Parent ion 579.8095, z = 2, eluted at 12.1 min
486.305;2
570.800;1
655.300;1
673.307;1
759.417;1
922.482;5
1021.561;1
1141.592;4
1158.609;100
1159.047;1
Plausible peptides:
1. HVYSWPKNK: 90%
Error: +5.4 ppm
Share of listed intensity explained: 94%
Bonds covered: 3 of 8
From protein: E3 ubiquitin ligase TRAF3IP2 (TRAF3IP2, O43734)
Taxon: Homo sapiens
Annotated peaks: 486.305 y4; 570.800 precursor-H2O 2+; 655.300 b5-H2O; 673.307 b5; 759.417 y6; 922.482 y7; 1158.609 precursor

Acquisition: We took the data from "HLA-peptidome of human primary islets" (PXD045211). The sample comes from Homo sapiens. The sample: material: pancreatic islets; clinical group: non-diabetic donor; treatment: none (untreated); extract: HLA class I-bound peptides (W6/32 immunoprecipitation). Peptides analyzed as is, no protease digest. The instrument in this experiment was timsTOF SCP.